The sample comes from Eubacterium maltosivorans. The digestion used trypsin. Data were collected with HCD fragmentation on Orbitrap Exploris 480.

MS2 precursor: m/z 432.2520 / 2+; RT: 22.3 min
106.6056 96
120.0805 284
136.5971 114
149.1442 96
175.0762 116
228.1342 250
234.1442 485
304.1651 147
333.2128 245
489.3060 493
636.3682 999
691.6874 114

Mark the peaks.
| m/z | ion |
|---|---|
| 234.1442 | y2 |
| 333.2128 | y3 |
| 489.3060 | y5 |
| 636.3682 | y6 |
| 228.1342 | b3 |
| 304.1651 | FGV internal |
| 120.0805 | F immonium |

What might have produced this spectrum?
GGIFGVVSK (99%)

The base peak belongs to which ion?
The ion at m/z 636.3682 is y6, corresponding to the last 6 residues (FGVVSK), charge 1+.

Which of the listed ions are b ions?
b3.

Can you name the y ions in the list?
y2, y3, y5 and y6.

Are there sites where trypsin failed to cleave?
The peptide contains none.